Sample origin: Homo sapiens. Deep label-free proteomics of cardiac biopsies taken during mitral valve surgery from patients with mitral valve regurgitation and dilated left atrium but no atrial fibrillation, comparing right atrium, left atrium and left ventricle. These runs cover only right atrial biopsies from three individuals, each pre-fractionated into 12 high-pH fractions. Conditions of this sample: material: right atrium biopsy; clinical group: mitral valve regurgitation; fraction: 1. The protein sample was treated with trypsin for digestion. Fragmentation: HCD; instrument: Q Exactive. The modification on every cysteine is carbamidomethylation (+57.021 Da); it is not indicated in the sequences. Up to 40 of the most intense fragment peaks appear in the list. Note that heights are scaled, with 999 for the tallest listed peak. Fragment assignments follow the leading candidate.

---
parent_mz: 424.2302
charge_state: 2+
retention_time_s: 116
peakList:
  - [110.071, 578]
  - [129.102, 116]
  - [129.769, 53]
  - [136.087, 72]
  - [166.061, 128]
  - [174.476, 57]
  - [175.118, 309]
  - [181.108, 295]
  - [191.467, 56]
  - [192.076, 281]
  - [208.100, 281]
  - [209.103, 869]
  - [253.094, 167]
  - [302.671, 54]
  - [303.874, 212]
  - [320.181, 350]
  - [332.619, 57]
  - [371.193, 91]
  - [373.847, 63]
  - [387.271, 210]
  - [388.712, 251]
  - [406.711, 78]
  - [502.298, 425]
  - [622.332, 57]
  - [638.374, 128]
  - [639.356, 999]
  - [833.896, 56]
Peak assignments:
immonium H	110.071
y1	175.118
a2	181.108
b2	209.103
internal HD	253.094
y5++	320.181
y3	387.271
y6++	388.712
y4	502.298
y5-NH3	622.332
y5	639.356
Rank 1: AHHDIVR [very high, 99%]
Formula: C36H58N14O10 | Monoisotopic mass: 846.4460 Da | Error: -0.2 ppm | Matched intensity: 72% | Bond coverage: 5 of 6 | Protein match: WD repeat-containing protein 41 (WDR41, Q9HAD4) | Protein positions: 41-47 | Protein's organism: Homo sapiens | Order taken from the database: I5-V6